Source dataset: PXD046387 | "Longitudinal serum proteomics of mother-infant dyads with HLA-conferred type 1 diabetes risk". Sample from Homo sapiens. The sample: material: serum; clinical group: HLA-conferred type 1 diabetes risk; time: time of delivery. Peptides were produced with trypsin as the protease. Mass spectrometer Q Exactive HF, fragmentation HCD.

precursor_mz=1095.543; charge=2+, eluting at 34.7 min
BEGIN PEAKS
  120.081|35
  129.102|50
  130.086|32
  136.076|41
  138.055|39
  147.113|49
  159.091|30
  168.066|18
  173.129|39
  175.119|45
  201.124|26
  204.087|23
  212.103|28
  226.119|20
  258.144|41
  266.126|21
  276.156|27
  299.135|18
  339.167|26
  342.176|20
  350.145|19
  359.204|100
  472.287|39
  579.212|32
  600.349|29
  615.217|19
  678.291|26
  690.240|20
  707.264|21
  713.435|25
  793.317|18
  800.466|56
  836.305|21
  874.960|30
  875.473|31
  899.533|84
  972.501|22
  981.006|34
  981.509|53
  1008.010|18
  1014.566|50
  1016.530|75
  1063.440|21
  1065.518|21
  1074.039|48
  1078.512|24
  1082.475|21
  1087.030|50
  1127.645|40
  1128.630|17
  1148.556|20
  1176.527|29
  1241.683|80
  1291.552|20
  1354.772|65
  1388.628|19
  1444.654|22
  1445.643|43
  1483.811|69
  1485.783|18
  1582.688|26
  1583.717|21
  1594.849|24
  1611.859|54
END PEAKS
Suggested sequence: (carb)-DAPDHQELNLDVSLQLPSR
Confidence: 80%
Identified fragments: 175.119 = y(1) | 359.204 = y(3) | 472.287 = y(4) | 600.349 = y(5) | 713.435 = y(6) | 800.466 = y(7) | 899.533 = y(8) | 1014.566 = y(9) | 1127.645 = y(10) | 1241.683 = y(11) | 1354.772 = y(12) | 1483.811 = y(13) | 1611.859 = y(14) | 874.960 = y(15)(2+) | 981.006 = y(17)(2+) | 1016.530 = y(18)(2+) | 579.212 = b(5) | 707.264 = b(6) | 836.305 = b(7) | 1063.440 = b(9) | 1176.527 = b(10) | 1291.552 = b(11) | 342.176 = y(3)-NH3 | 1594.849 = y(14)-NH3 | 972.501 = y(17)-NH3(2+) | 1008.010 = y(18)-NH3(2+) | 690.240 = b(6)-NH3 | 299.135 = a(3) | 1087.030 = prec-NH3(2+) | 173.129 = internal SL-CO | 201.124 = internal SL | 266.126 = internal HQ | 350.145 = internal PDH | 981.509 = y(17)(2+) isotope